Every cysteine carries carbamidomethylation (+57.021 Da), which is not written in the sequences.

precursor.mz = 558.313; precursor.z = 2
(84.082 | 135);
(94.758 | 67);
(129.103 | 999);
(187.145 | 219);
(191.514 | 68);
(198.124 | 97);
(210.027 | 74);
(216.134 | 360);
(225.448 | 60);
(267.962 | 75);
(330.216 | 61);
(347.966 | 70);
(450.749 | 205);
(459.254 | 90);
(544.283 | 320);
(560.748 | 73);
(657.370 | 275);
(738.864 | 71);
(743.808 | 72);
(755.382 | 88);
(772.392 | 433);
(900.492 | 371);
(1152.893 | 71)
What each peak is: 84.082 imm K-NH3, 198.124 b2-H2O, 216.134 b2, 450.749 y8²⁺, 459.254 b4, 544.283 y5, 657.370 y6, 772.392 y7, 900.492 y8
Ranking:
1. SKKDITGNPR, 0.90
Chemical formula: C46H82N16O16 | Calculated monoisotopic mass: 1114.6095 Da | Matched intensity: 53% | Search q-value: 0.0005 | Precursor neutral mass: 1114.611 Da

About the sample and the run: Species sampled: Arabidopsis thaliana. Digestion protease: trypsin.